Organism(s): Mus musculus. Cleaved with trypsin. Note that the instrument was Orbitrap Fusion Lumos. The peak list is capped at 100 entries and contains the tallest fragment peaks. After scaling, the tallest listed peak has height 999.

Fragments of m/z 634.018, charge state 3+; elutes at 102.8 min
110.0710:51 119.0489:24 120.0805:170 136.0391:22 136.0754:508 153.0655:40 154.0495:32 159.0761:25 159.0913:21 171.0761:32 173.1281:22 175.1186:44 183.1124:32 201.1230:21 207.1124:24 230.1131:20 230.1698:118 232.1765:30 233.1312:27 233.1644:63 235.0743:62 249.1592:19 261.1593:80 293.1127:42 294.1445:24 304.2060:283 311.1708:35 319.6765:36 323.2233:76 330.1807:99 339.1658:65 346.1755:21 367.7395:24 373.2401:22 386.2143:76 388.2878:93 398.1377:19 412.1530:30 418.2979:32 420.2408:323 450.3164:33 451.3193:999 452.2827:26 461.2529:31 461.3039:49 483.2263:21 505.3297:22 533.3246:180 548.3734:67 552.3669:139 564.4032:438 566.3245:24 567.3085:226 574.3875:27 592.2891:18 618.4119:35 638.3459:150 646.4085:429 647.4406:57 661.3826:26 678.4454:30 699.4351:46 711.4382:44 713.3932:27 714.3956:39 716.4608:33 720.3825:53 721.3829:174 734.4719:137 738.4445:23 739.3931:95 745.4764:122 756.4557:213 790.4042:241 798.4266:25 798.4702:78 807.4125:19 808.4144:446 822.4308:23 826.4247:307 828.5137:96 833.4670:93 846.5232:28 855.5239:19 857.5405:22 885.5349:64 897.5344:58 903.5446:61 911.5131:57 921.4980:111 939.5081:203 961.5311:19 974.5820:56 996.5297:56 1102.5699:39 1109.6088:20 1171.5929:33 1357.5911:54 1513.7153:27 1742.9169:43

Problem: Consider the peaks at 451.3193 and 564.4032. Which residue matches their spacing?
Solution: They sit 113.0839 apart, and that matches leucine or isoleucine (L/I) (residue mass 113.0841).

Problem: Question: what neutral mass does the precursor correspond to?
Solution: The calculation (m/z − 1.00728) × 3 returns 1899.032 Da.

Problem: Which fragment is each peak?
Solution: F immonium = 120.0805, Y immonium = 136.0754, internal SL-CO = 173.1281, internal SL-H2O = 183.1124, internal SL = 201.1230, internal SM(+15.99) = 235.0743, internal YSM(+15.99) = 398.1377, b(1)+ = 420.2408, y(1)+ = 451.3193, y(2)+ = 564.4032, b(2)+ = 567.3085, b(3)+ = 638.3459, y(3)-CH4SO+ = 647.4406, y(3)+ = 711.4382, b(4)-H2O+ = 721.3829, y(4)-CH4SO+ = 734.4719, b(4)+ = 739.3931, a(5)+ = 798.4266, y(4)+ = 798.4702, b(5)-H2O+ = 808.4144, b(5)+ = 826.4247, y(5)-CH4SO+ = 897.5344, a(6)+ = 911.5131, b(6)-H2O+ = 921.4980, b(6)+ = 939.5081, y(5)+ = 961.5311, b(7)+ = 1102.5699, b(8)-H2O+ = 1171.5929

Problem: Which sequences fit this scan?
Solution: (+304.21)-N(+0.98)FATSLYSM(+15.99)IK(+304.21) (99%)

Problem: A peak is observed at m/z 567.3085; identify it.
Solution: m/z 567.3085 = b(2)+; the first 2 residues (NF), charge 1+.

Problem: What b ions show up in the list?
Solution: b1, b2, b3, b4, b5, b6 and b7.

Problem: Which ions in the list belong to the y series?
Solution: y1, y2, y3, y4 and y5.